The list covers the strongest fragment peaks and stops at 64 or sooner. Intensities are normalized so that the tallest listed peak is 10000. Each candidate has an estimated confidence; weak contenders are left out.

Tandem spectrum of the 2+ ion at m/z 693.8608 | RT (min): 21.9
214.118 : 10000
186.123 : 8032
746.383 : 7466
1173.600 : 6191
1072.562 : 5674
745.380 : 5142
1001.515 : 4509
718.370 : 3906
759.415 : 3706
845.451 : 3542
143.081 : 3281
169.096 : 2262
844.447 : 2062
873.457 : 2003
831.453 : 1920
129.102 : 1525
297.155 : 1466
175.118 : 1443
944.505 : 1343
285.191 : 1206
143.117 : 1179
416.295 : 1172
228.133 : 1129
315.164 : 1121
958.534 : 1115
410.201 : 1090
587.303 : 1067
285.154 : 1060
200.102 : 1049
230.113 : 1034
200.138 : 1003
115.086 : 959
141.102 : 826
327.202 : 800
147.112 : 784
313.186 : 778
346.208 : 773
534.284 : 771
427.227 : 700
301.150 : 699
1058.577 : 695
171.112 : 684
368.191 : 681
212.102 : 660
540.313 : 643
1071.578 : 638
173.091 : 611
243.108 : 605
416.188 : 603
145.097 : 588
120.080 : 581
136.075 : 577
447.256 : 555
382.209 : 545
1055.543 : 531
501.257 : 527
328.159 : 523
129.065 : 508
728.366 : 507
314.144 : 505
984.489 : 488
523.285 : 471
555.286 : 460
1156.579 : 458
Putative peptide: NVTAGANPMDLKR
ID confidence: confident, 99%
Chemical formula: C57H99N19O19S
Calculated monoisotopic mass: 1385.7085 Da
Matched intensity: 50%
Bonds covered: 7 of 12
Measured neutral mass: 1385.707 Da
Order not fixed by the main ion series: N1-V2, G5-A6, P8-D10, L11-K12
Ion assignments:
129.065 → int AG
145.097 → int TA-CO
173.091 → int TA
175.118 → y1
186.123 → a2
200.102 → int AGA
212.102 → int NP
214.118 → b2
230.113 → int TAG
243.108 → int GAN
297.155 → b3-H2O
301.150 → int TAGA
314.144 → int AGAN
315.164 → b3
368.191 → b4-H2O
416.295 → y3
501.257 → y9++
587.303 → y11++
759.415 → y6
873.457 → y7
984.489 → y9-NH3
1001.515 → y9
1072.562 → y10
1156.579 → y11-NH3
1173.600 → y11
Likely co-fragmented peptide: AAAVNIVPNSTGAAK (2+), giving b2 143.081, y1 147.112, b4 313.186, y4 346.208, b5 427.227, y5 447.256, y6 534.284, b6 540.313, y8 745.380, y9 844.447, y11 1071.578

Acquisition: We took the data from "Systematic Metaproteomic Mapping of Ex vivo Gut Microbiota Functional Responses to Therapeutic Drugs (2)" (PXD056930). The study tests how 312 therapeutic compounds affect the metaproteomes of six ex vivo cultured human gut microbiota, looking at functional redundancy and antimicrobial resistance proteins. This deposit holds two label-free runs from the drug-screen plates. Conditions of this sample: organism: human gut metagenome; material: feces (ex vivo cultured gut microbiota). The proteins were cleaved with trypsin. Measured on Orbitrap Exploris 480 (HCD).